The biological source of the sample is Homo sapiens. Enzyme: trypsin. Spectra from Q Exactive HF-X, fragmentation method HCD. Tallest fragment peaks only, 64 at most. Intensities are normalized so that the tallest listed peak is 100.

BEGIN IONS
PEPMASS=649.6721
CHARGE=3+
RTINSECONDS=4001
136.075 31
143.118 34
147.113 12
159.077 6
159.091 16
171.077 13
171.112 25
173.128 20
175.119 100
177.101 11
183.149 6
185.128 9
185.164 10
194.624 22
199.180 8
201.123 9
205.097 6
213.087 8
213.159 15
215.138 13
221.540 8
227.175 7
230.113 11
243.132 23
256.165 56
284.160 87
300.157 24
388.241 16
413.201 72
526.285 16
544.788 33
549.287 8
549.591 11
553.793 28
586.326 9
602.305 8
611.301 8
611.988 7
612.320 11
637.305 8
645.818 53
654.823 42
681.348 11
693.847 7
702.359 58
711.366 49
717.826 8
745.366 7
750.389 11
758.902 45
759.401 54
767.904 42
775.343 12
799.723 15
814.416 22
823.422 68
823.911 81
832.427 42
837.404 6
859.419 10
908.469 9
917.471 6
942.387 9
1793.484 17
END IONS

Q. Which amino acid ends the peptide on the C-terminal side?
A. That is arginine (R).

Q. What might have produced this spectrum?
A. {"(ac)-AGLELLSDQGYRVDGRR": "confident, 99%"}

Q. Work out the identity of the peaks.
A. 175.119 y1+; 388.241 y3+; 194.624 y3++; 553.793 y9++; 611.301 y10++; 654.823 y11++; 711.366 y12++; 767.904 y13++; 832.427 y14++; 917.471 y16++; 611.988 y16+++; 171.077 b2+; 284.160 b3+; 413.201 b4+; 526.285 b5+; 243.132 y4-H2O++; 544.788 y9-H2O++; 602.305 y10-H2O++; 645.818 y11-H2O++; 702.359 y12-H2O++; 758.902 y13-H2O++; 759.401 y13-NH3++; 823.911 y14-NH3++; 908.469 y16-H2O++; 823.422 b8-H2O+; 256.165 a3+; 143.118 internal GL-CO; 171.112 internal GL; 173.128 internal LS-CO; 199.180 internal LL-CO; 201.123 internal LS; 227.175 internal LL; 300.157 internal GLE; 136.075 immonium Y; 612.320 y16+++ 13C